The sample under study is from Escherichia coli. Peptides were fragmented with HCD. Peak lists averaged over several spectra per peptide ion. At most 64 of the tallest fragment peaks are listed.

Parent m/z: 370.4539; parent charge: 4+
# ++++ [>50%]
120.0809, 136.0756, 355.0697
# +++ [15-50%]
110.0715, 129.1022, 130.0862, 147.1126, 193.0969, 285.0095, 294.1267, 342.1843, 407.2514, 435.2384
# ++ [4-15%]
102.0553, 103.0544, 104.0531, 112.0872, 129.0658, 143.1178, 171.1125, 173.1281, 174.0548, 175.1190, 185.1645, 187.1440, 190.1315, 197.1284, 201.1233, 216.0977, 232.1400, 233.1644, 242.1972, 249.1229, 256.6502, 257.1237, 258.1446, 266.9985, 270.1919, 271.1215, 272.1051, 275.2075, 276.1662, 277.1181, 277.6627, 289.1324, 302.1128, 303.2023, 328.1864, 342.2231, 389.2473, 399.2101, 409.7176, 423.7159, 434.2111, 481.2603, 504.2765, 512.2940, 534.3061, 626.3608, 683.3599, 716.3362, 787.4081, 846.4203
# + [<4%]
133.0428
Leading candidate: RLHFEYVVC[+57.0215]KK (near certain)
PTMs: carbamidomethylation on C9; Elemental formula: C68H107N19O16S; Theoretical neutral mass: 1477.7864 Da; From protein: Putative glycosyltransferase WbbK (wbbK, P37751); Species: Escherichia coli; Residues the ladder does not order: R1-L2
Interpreted peaks:
Imm-F 120.0809
Imm-Y 136.0756
y1-H2O+ 129.1022
y1+ 147.1126
y1-NH3+ 130.0862
Imm-H 110.0715
b5++ 342.1843
b3+ 407.2514
y3+ 435.2384
b5+ 683.3599
b6++ 423.7159
y4+ 534.3061
internal C[+57.0215]K 289.1324
b2+ 270.1919
Imm-E 102.0553
b6+ 846.4203
y2+ 275.2075
internal FE 277.1181
internal FE-CO 249.1229
Imm-R-NH3 112.0872
b4++ 277.6627
a2+ 242.1972
Imm-C(cam) 133.0428